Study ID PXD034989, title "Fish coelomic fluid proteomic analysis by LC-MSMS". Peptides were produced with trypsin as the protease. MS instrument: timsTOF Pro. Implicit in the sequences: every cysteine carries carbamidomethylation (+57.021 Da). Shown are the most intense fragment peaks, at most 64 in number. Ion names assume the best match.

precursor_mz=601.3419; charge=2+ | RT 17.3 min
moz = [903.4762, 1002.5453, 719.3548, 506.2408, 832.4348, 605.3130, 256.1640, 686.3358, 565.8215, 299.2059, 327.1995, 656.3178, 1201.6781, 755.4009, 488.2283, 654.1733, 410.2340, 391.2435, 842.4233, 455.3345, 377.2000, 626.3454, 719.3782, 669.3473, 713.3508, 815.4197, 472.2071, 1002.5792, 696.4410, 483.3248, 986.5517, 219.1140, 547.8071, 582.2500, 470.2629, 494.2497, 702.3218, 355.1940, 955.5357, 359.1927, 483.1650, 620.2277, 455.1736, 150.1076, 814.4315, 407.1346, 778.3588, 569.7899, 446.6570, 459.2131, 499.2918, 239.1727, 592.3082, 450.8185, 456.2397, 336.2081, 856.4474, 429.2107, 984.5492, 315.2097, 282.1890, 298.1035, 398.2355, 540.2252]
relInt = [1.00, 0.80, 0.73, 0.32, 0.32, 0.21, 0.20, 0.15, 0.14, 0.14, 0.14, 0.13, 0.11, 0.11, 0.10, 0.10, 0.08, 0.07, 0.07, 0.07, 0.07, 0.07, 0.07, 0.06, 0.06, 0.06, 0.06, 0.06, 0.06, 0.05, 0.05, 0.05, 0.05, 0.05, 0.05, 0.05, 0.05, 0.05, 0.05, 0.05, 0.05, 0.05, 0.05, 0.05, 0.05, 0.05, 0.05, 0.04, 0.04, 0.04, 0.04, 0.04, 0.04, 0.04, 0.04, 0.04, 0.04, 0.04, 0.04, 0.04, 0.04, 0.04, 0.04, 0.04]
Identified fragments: y3 +ETK 377.2000, y4 +E 506.2408, y5 +V 605.3130, y6 +N 719.3548, y7 +I 832.4348, y8 +A 903.4762, y9 +V 1002.5453, y10(2+) +K 565.8215, b3 +AKV 299.2059, b5 +AI 483.3248, b7 +NV 696.4410, y3-H2O 359.1927, y4-H2O 488.2283, y6-NH3 702.3218, y7-H2O 814.4315, y7-NH3 815.4197, y9-H2O 984.5492, a5 455.3345, prec 1201.6781, int. INV 327.1995, int. VAIN 398.2355, int. INVE 456.2397
Peptide candidates:
  AKVAINVEETK | firm, 99%
Elemental formula: C52H92N14O18
Calculated mass: 1200.6714 Da
Precursor mass error: -1.8 ppm
Intensity explained: 64%
Measured neutral mass: 1200.669 Da
Stretches of unproven order: E9-K11